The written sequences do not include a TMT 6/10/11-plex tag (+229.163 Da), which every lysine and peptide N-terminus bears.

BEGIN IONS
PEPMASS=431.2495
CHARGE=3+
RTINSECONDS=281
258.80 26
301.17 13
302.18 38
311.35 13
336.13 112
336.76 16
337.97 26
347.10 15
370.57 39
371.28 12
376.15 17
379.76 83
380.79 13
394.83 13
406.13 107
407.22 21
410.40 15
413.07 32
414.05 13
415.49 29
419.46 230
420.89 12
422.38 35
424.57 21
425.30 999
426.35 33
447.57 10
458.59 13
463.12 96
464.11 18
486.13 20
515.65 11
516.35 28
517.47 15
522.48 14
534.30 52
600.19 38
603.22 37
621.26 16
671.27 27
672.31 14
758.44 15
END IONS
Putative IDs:
1. NAANASASK (confidence 99%)
Mods: only the fixed ones
Calculated mass: 1290.7298 Da
Explained intensity: 70%
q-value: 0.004
Protein match: Microtubule-associated protein 1B (MAP1B, P46821)
Location: 2322-2330
Observed mass: 1290.727 Da
Order taken from the database: N1-N4, S8-K9
Assignments:
  463.12 y2
  534.30 y3
  600.19 b4
  671.27 b5
  336.13 b5^2+
  379.76 b6^2+
  516.35 y3-H2O
  603.22 y4-H2O
  302.18 y4-H2O^2+
  370.57 b6-H2O^2+
  406.13 b7-H2O^2+
  425.30 precursor-H2O^3+
  464.11 y2 iso1
  672.31 b5 iso1

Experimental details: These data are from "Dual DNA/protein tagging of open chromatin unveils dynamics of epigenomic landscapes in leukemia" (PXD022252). Sample origin: Homo sapiens. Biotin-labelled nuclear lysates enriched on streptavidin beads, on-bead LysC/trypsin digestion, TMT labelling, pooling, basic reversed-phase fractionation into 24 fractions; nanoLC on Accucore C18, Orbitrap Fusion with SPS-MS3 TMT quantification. The sample: material: nuclear lysate; extract: streptavidin enrichment of biotin-tagged chromatin proteins. For digestion, trypsin was used. MS/MS on LTQ Orbitrap, fragmentation by CID. Fragment masses are of low resolution, good to about 0.5 m/z.